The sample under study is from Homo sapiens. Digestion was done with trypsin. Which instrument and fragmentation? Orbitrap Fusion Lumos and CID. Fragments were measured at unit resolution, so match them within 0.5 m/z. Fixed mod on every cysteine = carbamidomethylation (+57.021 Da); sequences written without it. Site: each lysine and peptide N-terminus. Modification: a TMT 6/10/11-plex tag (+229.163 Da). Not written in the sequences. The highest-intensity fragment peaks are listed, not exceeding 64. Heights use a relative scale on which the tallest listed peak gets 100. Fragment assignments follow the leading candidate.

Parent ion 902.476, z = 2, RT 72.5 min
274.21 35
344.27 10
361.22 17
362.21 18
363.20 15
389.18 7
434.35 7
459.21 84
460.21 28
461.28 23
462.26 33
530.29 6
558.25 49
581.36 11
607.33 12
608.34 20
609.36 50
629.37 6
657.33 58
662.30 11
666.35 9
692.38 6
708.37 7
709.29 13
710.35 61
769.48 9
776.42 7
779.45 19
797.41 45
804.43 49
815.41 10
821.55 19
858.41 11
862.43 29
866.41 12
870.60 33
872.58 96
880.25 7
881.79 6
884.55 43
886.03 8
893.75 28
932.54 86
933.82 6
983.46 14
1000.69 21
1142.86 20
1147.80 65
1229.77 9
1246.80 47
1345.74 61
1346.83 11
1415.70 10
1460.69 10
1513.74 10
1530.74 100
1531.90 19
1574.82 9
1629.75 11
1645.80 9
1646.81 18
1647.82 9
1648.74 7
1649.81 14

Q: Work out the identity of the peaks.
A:
| m/z | ion |
|---|---|
| 274.21 | y2 |
| 344.27 | b1 |
| 389.18 | y3 |
| 459.21 | b2 |
| 460.21 | b2 M+1 |
| 530.29 | a3 |
| 558.25 | b3 |
| 629.37 | a4 |
| 657.33 | b4 |
| 662.30 | y6 |
| 776.42 | a5 |
| 804.43 | b5 |
| 872.58 | y8 |
| 893.75 | parent-H2O++ |
| 932.54 | b6 |
| 983.46 | y9-NH3 |
| 1000.69 | y9 |
| 1142.86 | b8 |
| 1147.80 | y10 |
| 1229.77 | b9 |
| 1246.80 | y11 |
| 1345.74 | y12 |
| 1346.83 | y12 M+1 |
| 1415.70 | b11 |
| 1460.69 | y13 |
| 1513.74 | b12-NH3 |
| 1530.74 | b12 |
| 1531.90 | b12 M+1 |
| 1629.75 | b13 |

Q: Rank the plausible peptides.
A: NDVVFQPISGEDVR
Confidence: 99%

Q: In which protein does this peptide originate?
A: Mucin-4 (MUC4, Q99102), residues 5273 to 5286.

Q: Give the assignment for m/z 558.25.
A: The peak at m/z 558.25 comes from b3, that is, the first 3 residues (NDV), charge 1+.

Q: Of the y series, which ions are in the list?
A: y2, y3, y6, y8, y9, y10, y11, y12 and y13.

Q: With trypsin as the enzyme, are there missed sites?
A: Zero.